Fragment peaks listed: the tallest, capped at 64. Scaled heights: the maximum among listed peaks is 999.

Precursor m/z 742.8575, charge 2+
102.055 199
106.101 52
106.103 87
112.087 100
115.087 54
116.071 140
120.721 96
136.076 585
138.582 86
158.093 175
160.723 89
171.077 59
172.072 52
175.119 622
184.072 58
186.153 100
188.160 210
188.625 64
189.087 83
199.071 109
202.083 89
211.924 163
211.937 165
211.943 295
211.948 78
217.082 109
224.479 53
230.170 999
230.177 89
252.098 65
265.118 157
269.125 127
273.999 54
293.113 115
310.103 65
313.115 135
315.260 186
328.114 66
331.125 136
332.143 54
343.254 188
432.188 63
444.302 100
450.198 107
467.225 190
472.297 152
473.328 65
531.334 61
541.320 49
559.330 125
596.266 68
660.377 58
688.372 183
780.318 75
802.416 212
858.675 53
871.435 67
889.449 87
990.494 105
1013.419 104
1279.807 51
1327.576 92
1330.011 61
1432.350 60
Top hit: [+229.1629]-LESENSEYER (prob. 99%)
Mods: a TMT 6/10/11-plex tag on the N-terminus
Chemical formula: C59[13C]4H98N15[15N]O25
Monoisotopic mass: 1483.6994 Da
Precursor error: +0.7 ppm
Cleavages seen: 8 of 9
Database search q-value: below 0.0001
Protein: Pre-mRNA-processing factor 6 (Prp6, Q9VVU6)
Species: Drosophila melanogaster
Peaks accounted for: imm. E = 102.055 | imm. R-NH3 = 112.087 | imm. Y = 136.076 | y1-NH3 = 158.093 | y1 = 175.119 | intact tag = 230.170 | internal SEN-H2O = 313.115 | a1 = 315.260 | internal SEN = 331.125 | b1 = 343.254 | a2 = 444.302 | y3-NH3 = 450.198 | y3 = 467.225 | b2 = 472.297 | a3 = 531.334 | b3-H2O = 541.320 | b3 = 559.330 | y4 = 596.266 | a4 = 660.377 | b4 = 688.372 | y6-NH3 = 780.318 | b5 = 802.416 | b6-H2O = 871.435 | b6 = 889.449 | y8 = 1013.419

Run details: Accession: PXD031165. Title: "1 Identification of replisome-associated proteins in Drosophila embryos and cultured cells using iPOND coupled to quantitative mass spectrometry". Organism of origin: Drosophila melanogaster. Experimental condition: material: whole embryos; time: 3-5 h after egg laying (post-MZT); extract: iPOND streptavidin pull-down of EdU-labelled nascent chromatin; multiplexed conditions: EdU pulse and thymidine chase replicates. The protease used was trypsin. Fragmentation used: HCD.